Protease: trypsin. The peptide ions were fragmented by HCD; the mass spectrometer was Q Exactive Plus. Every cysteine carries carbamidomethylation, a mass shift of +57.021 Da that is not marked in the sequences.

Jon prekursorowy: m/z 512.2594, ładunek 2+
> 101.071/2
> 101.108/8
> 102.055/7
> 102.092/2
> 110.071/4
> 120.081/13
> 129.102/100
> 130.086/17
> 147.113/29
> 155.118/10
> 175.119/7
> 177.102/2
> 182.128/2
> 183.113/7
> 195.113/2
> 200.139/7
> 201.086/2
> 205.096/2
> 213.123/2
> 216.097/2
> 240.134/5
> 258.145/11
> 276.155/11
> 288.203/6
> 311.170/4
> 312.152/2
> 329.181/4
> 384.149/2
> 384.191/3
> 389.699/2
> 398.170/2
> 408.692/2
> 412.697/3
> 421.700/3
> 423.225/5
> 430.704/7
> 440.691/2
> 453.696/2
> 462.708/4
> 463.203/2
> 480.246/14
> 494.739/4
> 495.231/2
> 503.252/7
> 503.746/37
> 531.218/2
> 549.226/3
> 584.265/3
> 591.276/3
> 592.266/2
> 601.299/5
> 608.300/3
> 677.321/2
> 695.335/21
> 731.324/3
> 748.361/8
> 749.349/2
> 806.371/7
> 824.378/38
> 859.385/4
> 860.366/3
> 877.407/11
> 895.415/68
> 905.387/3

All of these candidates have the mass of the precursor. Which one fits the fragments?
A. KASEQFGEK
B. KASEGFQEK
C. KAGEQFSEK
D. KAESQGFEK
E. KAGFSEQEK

(D)
Matched b and y ions per candidate: 10 for A, 9 for B, 8 for C, 14 for D and 8 for E.

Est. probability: 99%
Fragment matches:
ion	m/z
immonium Q	101.071
a1	101.108
immonium E	102.055
immonium F	120.081
y1-H2O	129.102
y1-NH3	130.086
y1	147.113
int. GF-CO	177.102
b2-H2O	182.128
b2-NH3	183.113
b2	200.139
int. AE	201.086
int. GF	205.096
int. SQ	216.097
y2-H2O	258.145
y2	276.155
b3-H2O	311.170
b3-NH3	312.152
b3	329.181
y7(2+)	412.697
y3	423.225
y4	480.246
p-H2O(2+)	503.252
p-NH3(2+)	503.746
b6-NH3	584.265
y5-NH3	591.276
b6	601.299
y5	608.300
y6-H2O	677.321
y6	695.335
b7	748.361
y7-H2O	806.371
y7	824.378
b8-H2O	859.385
b8	877.407
y8	895.415